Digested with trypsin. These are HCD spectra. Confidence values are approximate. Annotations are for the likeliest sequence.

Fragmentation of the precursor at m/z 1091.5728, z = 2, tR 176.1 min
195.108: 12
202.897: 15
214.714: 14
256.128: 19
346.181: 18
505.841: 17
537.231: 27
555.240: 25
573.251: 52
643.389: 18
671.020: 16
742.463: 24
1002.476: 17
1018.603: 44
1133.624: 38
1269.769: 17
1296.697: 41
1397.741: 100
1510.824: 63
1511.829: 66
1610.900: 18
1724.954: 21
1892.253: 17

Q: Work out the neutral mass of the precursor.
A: 2181.131 Da, from (m/z − 1.00728) × 2.

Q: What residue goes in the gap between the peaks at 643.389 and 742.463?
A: The two peaks differ by 99.074; this matches valine (V), residue mass 99.068.

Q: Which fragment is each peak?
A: 346.181: y3 +GNR; 643.389: y6 +IAL; 742.463: y7 +V; 1018.603: y9 +YL; 1133.624: y10 +D; 1296.697: y11 +Y; 1397.741: y12 +T; 1510.824: y13 +L; 256.128: b3 +PGT; 573.251: b6 +TTD; 555.240: b6-H2O; 1511.829: y13 13C

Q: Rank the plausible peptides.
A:
1. PGTTTDVLTYDYLVIALGNR, almost certain, 99%